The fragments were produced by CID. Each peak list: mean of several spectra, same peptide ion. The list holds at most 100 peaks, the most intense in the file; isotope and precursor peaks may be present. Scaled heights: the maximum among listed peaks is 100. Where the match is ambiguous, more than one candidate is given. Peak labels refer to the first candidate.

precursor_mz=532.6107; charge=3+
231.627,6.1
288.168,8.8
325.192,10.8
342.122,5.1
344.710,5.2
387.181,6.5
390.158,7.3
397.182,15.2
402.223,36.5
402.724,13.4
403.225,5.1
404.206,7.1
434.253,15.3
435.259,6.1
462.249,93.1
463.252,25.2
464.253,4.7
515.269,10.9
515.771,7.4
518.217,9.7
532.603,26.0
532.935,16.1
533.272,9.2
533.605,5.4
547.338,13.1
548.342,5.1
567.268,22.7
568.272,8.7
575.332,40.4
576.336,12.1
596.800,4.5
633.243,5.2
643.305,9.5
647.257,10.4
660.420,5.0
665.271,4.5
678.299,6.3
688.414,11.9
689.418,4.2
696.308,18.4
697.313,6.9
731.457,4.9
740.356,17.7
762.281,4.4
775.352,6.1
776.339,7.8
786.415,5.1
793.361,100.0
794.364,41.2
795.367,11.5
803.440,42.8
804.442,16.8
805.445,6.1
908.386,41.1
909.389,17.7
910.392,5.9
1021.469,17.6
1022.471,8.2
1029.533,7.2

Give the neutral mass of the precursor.
The value is 1594.810 Da, the product of (m/z − 1.00728) and 3.

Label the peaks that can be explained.
| m/z | ion |
|---|---|
| 231.627 | b4++ |
| 288.168 | b5++ |
| 325.192 | b3 |
| 342.122 | int(DPE) |
| 344.710 | b6++ |
| 387.181 | y3-NH3 |
| 390.158 | int(PEY) |
| 397.182 | y6++ |
| 402.223 | b7++ |
| 402.724 | b7++ isotope |
| 403.225 | b7++ 2nd isotope |
| 404.206 | y3 |
| 434.253 | a4 |
| 435.259 | int(AHLL) |
| 462.249 | b4 |
| 463.252 | b4 isotope |
| 464.253 | b4 2nd isotope |
| 515.269 | b9++ |
| 515.771 | b9++ isotope |
| 518.217 | int(PEYQ) |
| 532.603 | p+++ |
| 532.935 | p+++ isotope |
| 533.272 | p+++ 2nd isotope |
| 533.605 | p+++ 3rd isotope |
| 547.338 | a5 |
| 548.342 | a5 isotope |
| 567.268 | y4 |
| 568.272 | y4 isotope |
| 575.332 | b5 |
| 576.336 | b5 isotope |
| 596.800 | b10++ |
| 647.257 | int(PEYQE) |
| 660.420 | a6 |
| 678.299 | y5-H2O |
| 688.414 | b6 |
| 689.418 | b6 isotope |
| 696.308 | y5 |
| 697.313 | y5 isotope |
| 775.352 | y6-H2O |
| 776.339 | y6-NH3 |
| 786.415 | b7-NH3 |
| 793.361 | y6 |
| 794.364 | y6 isotope |
| 795.367 | y6 2nd isotope |
| 803.440 | b7 |
| 804.442 | b7 isotope |
| 805.445 | b7 2nd isotope |
| 908.386 | y7 |
| 909.389 | y7 isotope |
| 910.392 | y7 2nd isotope |
| 1021.469 | y8 |
| 1022.471 | y8 isotope |
| 1029.533 | b9 |

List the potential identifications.
RPAHLLDPEYQEK, very high

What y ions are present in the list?
y3, y4, y5, y6, y7 and y8.